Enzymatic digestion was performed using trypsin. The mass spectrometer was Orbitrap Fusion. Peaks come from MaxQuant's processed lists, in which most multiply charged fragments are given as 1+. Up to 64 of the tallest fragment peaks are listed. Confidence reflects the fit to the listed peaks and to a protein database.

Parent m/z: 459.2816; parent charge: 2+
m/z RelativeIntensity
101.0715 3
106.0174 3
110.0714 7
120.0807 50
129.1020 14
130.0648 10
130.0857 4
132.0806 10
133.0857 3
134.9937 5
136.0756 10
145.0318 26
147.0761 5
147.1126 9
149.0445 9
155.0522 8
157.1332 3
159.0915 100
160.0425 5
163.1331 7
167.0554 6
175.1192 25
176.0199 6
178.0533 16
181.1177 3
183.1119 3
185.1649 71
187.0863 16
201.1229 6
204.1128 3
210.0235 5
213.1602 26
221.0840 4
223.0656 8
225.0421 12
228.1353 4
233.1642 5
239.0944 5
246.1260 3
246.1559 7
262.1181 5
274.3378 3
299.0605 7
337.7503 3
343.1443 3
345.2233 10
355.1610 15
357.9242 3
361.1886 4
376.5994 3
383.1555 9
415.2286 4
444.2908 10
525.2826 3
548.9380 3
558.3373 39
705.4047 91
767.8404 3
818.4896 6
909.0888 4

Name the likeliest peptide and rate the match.
  VLFNVVAR | 0.99

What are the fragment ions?
705.4047: y(6); 185.1649: a(2); 120.0807: F immonium; 558.3373: y(5); 213.1602: b(2); 175.1192: y(1); 444.2908: y(4); 345.2233: y(3); 246.1559: y(2); 818.4896: y(7); 262.1181: int. FN; 361.1886: int. FNV

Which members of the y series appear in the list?
y1, y2, y3, y4, y5, y6 and y7.